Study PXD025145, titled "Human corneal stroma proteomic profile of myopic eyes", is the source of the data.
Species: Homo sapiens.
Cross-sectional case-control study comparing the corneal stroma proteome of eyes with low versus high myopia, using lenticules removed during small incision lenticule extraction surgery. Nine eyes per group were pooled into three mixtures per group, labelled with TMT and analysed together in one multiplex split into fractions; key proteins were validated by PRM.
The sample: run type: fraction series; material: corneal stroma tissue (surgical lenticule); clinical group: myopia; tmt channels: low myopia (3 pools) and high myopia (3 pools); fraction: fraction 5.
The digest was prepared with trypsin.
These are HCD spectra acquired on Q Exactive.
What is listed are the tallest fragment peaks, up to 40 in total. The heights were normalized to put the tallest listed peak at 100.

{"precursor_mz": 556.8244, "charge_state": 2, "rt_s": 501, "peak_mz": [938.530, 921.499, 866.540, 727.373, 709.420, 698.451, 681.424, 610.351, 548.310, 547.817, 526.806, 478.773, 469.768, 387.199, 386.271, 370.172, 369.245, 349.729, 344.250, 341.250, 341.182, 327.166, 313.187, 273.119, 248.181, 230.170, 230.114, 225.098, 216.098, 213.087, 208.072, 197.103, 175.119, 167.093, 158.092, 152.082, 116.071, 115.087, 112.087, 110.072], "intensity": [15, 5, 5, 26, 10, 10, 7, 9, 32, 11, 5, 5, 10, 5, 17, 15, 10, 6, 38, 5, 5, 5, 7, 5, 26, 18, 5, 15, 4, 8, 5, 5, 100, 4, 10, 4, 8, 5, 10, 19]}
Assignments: 175.119 is y1, 387.199 is y3, 727.373 is y7, 386.271 is b1, 938.530 is b7, 469.768 is b7^2, 158.092 is y1-NH3, 273.119 is y2-NH3, 370.172 is y3-NH3, 610.351 is b4-NH3, 709.420 is b5-NH3, 921.499 is b7-NH3, 547.817 is precursor-H2O^2, 548.310 is precursor-NH3^2, 213.087 is internal-PD, 341.182 is internal-PSGV, 112.087 is Imm-R-NH3, 230.170 is cleaved tag
Top hit: [+229.1629]-RPSGVPDR, 0.85; else something else, 0.15
Chemical formula: C44[13C]4H82N15[15N]O14 | Error: +3.7 ppm | Explained intensity: 60% | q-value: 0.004 | Neutral mass: 1111.634 Da